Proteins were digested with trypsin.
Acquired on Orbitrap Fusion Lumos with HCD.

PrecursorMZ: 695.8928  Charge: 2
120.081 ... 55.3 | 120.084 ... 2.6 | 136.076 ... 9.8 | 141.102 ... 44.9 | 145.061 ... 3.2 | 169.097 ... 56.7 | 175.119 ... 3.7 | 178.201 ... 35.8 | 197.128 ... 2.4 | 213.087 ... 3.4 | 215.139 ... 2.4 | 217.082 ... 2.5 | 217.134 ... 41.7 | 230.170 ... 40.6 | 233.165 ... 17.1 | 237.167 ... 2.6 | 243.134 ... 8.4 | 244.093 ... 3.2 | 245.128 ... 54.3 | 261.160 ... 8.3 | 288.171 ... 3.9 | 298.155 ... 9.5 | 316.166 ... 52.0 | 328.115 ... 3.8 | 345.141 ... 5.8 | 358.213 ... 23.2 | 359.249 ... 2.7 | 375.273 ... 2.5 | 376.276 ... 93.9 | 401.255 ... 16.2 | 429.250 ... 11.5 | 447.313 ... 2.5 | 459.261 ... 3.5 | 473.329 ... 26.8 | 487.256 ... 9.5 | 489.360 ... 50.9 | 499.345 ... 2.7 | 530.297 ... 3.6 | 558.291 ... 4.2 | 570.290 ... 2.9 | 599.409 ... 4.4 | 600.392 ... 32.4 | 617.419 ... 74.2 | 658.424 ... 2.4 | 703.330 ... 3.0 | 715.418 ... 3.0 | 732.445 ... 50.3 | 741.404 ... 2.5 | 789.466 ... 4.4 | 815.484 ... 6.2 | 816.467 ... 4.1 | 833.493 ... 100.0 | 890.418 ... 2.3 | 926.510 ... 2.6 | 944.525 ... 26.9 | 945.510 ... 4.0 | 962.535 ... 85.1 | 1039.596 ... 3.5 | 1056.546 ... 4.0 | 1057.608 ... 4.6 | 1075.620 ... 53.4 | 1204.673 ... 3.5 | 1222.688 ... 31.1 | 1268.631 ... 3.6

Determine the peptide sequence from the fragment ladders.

The precursor is at m/z 695.8928, its charge is 2+, and its neutral mass is 1389.771 Da.

y series from the C-terminal end, starting value H2O + H+ (19.018):
y1 376.276: +357.258 = K(+229.16)
y2 489.360: +113.084 = L/I
y3 617.419: +128.059 = Q
y4 732.445: +115.026 = D
y5 833.493: +101.048 = T
y6 962.535: +129.042 = E
y7 1075.620: +113.085 = L/I
y8 1222.688: +147.068 = F
Delta mass, final y ion to intact peptide (MH+): 168.09 = possibly A + P (order not shown)

b series read N-terminus first; origin at a proton (1.007):
b2 169.097: +168.090 = possibly A + P (order not shown)
b3 316.166: +147.069 = F
b4 429.250: +113.084 = L/I
b5 558.291: +129.041 = E

So far the sequence reads [168.090]FLETDQLK(tmt), with masses in place of the unread parts. Leu and Ile weigh the same, so both are written L.

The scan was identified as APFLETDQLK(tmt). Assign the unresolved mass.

The gap of 168.090 is AP, calculated 168.090.
Peptide mass: 1389.771 Da (calculated).

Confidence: 0.99
Fragment matches:
- 833.493: y5
- 376.276: y1
- 962.535: y6
- 617.419: y3
- 169.097: b2
- 120.081: immonium F
- 245.128: internal PF
- 1075.620: y7
- 316.166: b3
- 489.360: y2
- 732.445: y4
- 141.102: a2
- 217.134: internal PF-28
- 230.170: whole tag
- 600.392: y3-17
- 1222.688: y8
- 944.525: y6-18
- 358.213: internal PFL
- 233.165: internal FL-28
- 401.255: a4
- 429.250: b4
- 487.256: internal PFLE
- 298.155: b3-18
- 243.134: internal LE
- 261.160: internal FL
- 815.484: y5-18
- 345.141: internal TDQ
- 1057.608: y7-18
- 599.409: y3-18
- 558.291: b5
- 816.467: y5-17
- 945.510: y6-17
- 288.171: a3
- 530.297: a5
- 1204.673: y8-18
- 244.093: internal DQ
- 715.418: y4-17
- 703.330: internal PFLETD
- 359.249: y1-17
- 217.082: internal TD
- 215.139: internal LE-28